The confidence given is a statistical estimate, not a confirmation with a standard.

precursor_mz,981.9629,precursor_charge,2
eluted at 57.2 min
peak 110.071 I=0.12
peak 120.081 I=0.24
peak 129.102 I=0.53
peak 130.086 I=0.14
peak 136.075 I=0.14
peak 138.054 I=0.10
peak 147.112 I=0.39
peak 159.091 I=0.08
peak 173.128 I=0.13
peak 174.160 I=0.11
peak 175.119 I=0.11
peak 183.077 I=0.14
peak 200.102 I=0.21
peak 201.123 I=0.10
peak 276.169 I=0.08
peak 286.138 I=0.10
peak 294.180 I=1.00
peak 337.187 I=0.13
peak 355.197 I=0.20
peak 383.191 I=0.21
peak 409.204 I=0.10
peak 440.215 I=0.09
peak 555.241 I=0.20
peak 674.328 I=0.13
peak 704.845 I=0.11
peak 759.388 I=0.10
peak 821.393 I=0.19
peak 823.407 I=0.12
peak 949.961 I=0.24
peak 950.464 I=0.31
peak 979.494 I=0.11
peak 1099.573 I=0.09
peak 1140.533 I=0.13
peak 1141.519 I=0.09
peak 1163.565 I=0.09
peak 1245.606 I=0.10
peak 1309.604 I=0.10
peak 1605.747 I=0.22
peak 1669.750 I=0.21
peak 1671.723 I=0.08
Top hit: [Gln->pyro-Glu]-QATVGDVNTDRPGM[Oxidation]LDFK (prob. 0.90); [Gln->pyro-Glu]-QATVGDVNTDRP[Oxidation]GMLDFK (prob. 0.10)
PTMs: cyclisation to pyroglutamate on the N-terminus and oxidation on M14; Chemical formula: C83H131N23O30S; Error: -2.1 ppm; Cleavages seen: 10 of 17; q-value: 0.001; Precursor neutral mass: 1961.911 Da; Stretches of unproven order: Q1-A2, T3-V4, N8-D10, P12-L15
Fragment assignments, taking the likeliest candidate: 120.081 -> Imm-F, 129.102 -> y1-H2O, 130.086 -> y1-NH3, 147.112 -> y1, 173.128 -> internal-TV-CO, 183.077 -> b2, 201.123 -> internal-TV, 276.169 -> y2-H2O, 294.180 -> y2, 355.197 -> a4, 383.191 -> b4, 409.204 -> y3, 440.215 -> b5, 555.241 -> b6, 704.845 -> y12++, 823.407 -> y7, 949.961 -> parent-CH4SO++, 950.464 -> parent-CH4SO++ 13C, 979.494 -> y8, 1140.533 -> b11, 1309.604 -> y11, 1605.747 -> b16-CH4SO, 1669.750 -> b16

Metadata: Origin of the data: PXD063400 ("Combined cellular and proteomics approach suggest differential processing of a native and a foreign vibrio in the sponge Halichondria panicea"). Sample conditions: organism: Halichondria panicea; material: dissociated sponge cells. Proteins were subjected to digestion with trypsin. Instrument: Q Exactive Plus, HCD.